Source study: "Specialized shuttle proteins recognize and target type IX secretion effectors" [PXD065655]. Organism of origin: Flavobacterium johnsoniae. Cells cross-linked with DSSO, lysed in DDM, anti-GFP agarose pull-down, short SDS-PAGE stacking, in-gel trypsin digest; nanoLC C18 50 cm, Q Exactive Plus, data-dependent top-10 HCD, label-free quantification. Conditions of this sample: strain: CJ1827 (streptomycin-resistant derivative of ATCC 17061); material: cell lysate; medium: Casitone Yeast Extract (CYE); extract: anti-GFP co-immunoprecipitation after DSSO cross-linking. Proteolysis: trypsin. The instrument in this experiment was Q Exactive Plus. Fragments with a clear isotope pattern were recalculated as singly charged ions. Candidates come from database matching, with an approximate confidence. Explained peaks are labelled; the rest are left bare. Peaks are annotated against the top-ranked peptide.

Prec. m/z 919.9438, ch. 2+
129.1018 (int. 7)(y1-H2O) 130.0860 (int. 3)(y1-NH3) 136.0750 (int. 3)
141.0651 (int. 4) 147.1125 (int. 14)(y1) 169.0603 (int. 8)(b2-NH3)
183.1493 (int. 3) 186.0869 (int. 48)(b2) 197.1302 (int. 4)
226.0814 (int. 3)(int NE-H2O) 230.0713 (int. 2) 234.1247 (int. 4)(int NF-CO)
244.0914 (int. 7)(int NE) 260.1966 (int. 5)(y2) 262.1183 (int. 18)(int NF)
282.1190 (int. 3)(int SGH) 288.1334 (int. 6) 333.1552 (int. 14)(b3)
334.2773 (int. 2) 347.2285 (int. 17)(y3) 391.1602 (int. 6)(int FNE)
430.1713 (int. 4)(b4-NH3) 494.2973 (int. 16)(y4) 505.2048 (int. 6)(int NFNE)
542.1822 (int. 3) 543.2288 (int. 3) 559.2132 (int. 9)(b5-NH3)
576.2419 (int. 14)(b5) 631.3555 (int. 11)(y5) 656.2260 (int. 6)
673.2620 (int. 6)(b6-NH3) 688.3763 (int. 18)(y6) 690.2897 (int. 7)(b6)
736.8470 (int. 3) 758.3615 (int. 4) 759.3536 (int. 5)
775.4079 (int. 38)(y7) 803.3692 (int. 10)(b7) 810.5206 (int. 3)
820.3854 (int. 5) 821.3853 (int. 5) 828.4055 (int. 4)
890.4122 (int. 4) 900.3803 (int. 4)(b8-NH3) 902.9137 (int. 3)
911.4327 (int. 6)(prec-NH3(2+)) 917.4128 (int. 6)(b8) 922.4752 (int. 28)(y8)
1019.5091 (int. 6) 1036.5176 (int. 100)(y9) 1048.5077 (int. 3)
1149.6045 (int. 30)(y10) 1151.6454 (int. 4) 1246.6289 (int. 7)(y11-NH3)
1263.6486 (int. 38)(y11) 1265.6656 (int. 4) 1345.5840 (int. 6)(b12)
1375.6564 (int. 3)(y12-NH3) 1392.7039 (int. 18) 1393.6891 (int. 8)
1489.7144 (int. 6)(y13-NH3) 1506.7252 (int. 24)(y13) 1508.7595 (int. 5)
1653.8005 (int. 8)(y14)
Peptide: ANFNENINFSGHFSLK
Estimated confidence: near certain
Also possible: n/a
Modified residues: none | Elemental formula: C83H119N23O25 | Calculated monoisotopic mass: 1837.8747 Da | Precursor error: -0.9 ppm | Intensity explained: 82% | Bonds covered: 13 of 15 | Species: Flavobacterium johnsoniae | Order not shown by the fragments: A1-N2, N4-E5